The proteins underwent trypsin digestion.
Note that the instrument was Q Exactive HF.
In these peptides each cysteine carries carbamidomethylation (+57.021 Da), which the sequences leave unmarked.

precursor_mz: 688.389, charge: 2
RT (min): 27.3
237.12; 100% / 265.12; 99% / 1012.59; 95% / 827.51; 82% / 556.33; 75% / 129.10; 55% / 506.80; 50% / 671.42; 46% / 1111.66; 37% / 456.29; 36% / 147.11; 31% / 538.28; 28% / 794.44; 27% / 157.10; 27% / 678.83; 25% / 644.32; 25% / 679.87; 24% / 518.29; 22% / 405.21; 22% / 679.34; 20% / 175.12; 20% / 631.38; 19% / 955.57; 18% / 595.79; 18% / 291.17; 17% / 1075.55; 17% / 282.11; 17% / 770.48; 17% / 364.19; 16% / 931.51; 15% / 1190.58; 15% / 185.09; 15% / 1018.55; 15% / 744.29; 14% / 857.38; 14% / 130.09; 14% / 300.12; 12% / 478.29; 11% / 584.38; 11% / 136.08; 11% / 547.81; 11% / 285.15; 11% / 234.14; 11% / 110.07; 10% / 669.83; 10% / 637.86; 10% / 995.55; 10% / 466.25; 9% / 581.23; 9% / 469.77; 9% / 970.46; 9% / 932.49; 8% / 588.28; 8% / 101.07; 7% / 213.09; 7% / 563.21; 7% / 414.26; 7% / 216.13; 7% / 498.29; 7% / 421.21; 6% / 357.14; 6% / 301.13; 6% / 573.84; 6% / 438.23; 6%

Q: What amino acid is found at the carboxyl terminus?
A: Residue: arginine (R).

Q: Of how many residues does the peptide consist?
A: It contains 13 residues.

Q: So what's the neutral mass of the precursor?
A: 1374.763 Da, from (m/z − 1.00728) × 2.

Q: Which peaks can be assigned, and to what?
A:
mz,ion
237.12,a2
265.12,b2
1012.59,y10
827.51,y8
556.33,y11++
129.10,internal VG-CO
506.80,y10++
671.42,y6
1111.66,y11
456.29,y4
157.10,internal VG
679.87,p-NH3++
175.12,y1
955.57,y9
770.48,y7
364.19,b3
478.29,y9++
584.38,y5
136.08,immonium Y
547.81,y11-NH3++
285.15,internal VGQ
637.86,y12++
995.55,y10-NH3
469.77,y9-NH3++
588.28,b6-H2O
101.07,immonium Q
414.26,y8++
216.13,internal SK
498.29,y10-NH3++
421.21,b4

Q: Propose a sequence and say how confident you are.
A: TYVGQGVSKPLAR
Match confidence: near certain
Other contenders: n/a
Likely interfering peptide: SPDGSHYILNGSK [z=2] - y1 147.11, b2 185.09, y2 234.14, y3 291.17, b3 300.12, b4 357.14, y4 405.21, y5 518.29, b6 581.23, y6 631.38, b7 744.29, y7 794.44, b8 857.38, b9 970.46, y10 1075.55, y11 1190.58